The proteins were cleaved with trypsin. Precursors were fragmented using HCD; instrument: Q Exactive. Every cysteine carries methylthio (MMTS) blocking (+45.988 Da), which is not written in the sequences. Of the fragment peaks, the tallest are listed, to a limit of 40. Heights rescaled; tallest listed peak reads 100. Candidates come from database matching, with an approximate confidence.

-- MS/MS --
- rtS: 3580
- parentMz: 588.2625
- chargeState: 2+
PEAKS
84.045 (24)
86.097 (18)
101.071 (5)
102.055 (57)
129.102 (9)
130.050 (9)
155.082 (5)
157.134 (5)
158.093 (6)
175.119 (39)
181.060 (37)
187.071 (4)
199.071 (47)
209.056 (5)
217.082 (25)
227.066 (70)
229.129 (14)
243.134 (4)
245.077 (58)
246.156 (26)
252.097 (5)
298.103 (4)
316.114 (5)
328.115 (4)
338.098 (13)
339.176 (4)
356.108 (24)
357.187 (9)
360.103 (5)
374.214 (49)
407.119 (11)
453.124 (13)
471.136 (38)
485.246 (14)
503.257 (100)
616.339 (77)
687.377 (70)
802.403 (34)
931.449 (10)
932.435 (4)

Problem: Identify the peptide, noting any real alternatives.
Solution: EDEDALEQAR - 0.99

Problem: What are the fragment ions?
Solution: imm E-H2O 84.045, imm L/I 86.097, imm Q 101.071, a1 102.055, y1-NH3 158.093, y1 175.119, int(DA) 187.071, a2 217.082, b2-H2O 227.066, y2-NH3 229.129, int(LE) 243.134, b2 245.077, y2 246.156, int(EDA-H2O) 298.103, int(EDA) 316.114, b3-H2O 356.108, y3-NH3 357.187, int(DED) 360.103, y3 374.214, b4-H2O 471.136, y4-H2O 485.246, y4 503.257, y5 616.339, y6 687.377, y7 802.403, y8 931.449

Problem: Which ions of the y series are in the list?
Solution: y1, y2, y3, y4, y5, y6, y7 and y8.

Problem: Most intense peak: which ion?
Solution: The peak at m/z 503.257 is the ion y4, which here means the last 4 residues (EQAR), charge 1+.